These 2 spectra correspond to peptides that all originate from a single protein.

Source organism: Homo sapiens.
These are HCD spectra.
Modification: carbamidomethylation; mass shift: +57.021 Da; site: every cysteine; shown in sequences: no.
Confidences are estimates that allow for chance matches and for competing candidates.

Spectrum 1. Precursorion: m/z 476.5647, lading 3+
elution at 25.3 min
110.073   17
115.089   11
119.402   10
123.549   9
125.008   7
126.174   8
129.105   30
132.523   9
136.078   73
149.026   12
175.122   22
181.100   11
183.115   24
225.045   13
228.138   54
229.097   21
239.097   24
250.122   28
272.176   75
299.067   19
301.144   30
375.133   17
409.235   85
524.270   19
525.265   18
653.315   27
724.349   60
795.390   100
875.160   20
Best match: LNNYQAAEDHPR, 99%
Assignments: 110.07 -> Imm-H; 136.08 -> Imm-Y; 175.12 -> y1; 228.14 -> b2; 229.10 -> int. NN; 272.18 -> y2; 409.24 -> y3; 524.27 -> y4; 653.32 -> y5; 724.35 -> y6; 795.39 -> y7

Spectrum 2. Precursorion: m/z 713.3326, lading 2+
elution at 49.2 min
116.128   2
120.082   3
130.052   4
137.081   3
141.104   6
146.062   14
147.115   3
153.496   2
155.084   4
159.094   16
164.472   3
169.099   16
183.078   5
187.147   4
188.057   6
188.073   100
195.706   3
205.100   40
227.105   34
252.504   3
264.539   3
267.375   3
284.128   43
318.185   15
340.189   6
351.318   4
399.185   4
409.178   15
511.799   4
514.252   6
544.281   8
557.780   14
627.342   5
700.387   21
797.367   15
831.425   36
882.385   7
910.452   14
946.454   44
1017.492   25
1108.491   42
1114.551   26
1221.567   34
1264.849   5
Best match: (pyro)-QAEPADMRPEIW, 99%
Assignments: 141.10 -> int. PA-CO; 155.08 -> a2; 159.09 -> Imm-W; 169.10 -> int. PA; 183.08 -> b2; 205.10 -> y1; 227.11 -> int. EP; 284.13 -> a3; 318.19 -> y2; 340.19 -> int. PEI; 409.18 -> b4; 514.25 -> int. MRPE; 544.28 -> y4; 557.78 -> y9^2; 700.39 -> y5; 831.43 -> y6; 882.39 -> b8; 946.45 -> y7; 1017.49 -> y8; 1108.49 -> b10; 1114.55 -> y9; 1221.57 -> b11

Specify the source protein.
Bcl-2-like protein 11 (BCL2L11, O43521).

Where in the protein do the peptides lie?
QAEPADMRPEIW (136-147), LNNYQAAEDHPR (169-180).

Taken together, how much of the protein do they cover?
Covered: 24 of 198 residues = 12%.